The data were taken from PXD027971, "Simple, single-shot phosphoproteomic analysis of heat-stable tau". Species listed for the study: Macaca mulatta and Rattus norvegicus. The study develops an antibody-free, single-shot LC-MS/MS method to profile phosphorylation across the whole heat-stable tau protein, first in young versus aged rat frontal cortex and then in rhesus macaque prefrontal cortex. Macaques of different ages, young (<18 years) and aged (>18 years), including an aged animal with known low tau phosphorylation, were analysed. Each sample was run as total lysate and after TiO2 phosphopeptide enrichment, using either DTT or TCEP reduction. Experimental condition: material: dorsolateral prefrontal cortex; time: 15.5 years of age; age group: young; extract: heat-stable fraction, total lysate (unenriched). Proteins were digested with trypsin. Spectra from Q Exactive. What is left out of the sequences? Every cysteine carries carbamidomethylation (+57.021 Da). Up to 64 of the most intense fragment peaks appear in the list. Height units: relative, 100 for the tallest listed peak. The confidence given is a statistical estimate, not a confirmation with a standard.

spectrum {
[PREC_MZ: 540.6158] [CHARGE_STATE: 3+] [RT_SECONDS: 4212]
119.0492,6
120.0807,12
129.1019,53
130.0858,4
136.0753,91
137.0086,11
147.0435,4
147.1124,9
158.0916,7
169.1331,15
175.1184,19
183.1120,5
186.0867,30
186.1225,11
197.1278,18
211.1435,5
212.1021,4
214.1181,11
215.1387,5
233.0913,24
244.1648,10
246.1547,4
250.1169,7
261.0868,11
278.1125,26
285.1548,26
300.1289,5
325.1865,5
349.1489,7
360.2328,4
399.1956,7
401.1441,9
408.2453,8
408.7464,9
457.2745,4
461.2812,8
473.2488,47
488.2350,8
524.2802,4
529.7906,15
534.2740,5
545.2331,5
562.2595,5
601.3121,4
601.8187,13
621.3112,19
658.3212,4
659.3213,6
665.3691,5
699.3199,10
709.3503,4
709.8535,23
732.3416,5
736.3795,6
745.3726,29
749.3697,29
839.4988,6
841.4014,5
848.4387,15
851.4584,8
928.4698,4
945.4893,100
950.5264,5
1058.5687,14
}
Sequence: YNANVLPVQCTGKR, 0.99
Mods: only the fixed ones
Elemental formula: C69H114N22O21S
Mass error: +0.4 ppm
Matched intensity: 64%
Observed mass: 1618.826 Da
Order taken from the database: Y1-N2, N4-V5, G12-K13
Assigned peaks: 175.1184 y1, 360.2328 y3, 461.2812 y4, 621.3112 y5, 749.3697 y6, 848.4387 y7, 945.4893 y8, 473.2488 y8(2+), 1058.5687 y9, 529.7906 y9(2+), 278.1125 b2, 349.1489 b3, 562.2595 b5, 158.0916 y1-NH3, 732.3416 y6-NH3, 928.4698 y8-NH3, 261.0868 b2-NH3, 545.2331 b5-NH3, 658.3212 b6-NH3, 250.1169 a2, 169.1331 int(PV-CO), 186.0867 int(NA), 186.1225 int(GK), 197.1278 int(PV), 211.1435 int(LP), 214.1181 int(NV), 285.1548 int(ANV), 300.1289 int(NAN), 325.1865 int(PVQ), 399.1956 int(NANV), 136.0753 imm Y